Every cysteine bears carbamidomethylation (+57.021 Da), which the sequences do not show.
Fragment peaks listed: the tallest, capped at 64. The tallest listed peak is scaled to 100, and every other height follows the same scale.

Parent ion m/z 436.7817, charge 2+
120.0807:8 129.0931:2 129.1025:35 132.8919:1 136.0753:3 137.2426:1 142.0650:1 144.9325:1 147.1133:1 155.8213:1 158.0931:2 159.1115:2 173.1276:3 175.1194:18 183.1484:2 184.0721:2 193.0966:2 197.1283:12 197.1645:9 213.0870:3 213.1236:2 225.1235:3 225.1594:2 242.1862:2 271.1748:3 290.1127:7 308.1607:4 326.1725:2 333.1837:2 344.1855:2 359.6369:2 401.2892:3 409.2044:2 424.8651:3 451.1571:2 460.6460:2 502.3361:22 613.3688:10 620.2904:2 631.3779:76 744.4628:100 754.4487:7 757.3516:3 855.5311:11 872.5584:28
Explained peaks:
mz,ion
175.1194,y1 +R
401.2892,y3 +LL
502.3361,y4 +T
631.3779,y5 +E
744.4628,y6 +L
242.1862,b2 +KL
158.0931,y1-NH3
271.1748,y2-NH3
613.3688,y5-H2O
225.1594,b2-NH3
872.5584,p
Potential peptides:
1) KLETLLR 90%
2) KLETLIR 5%
Leucine and isoleucine cannot be told apart here.
Molecular formula: C39H73N11O11 | Theoretical neutral mass: 871.5491 Da | Precursor mass error: -0.3 ppm | Share of listed intensity explained: 65% | Bond coverage: 5 of 6 | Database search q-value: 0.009 | Precursor neutral mass: 871.549 Da | Order not shown by the fragments: none

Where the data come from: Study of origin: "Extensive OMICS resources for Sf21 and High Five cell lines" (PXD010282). Organisms in this study: Spodoptera frugiperda and Trichoplusia ni. Digestion: trypsin. Multiply charged fragments may be listed at their singly charged m/z, since the data were charge-deconvoluted.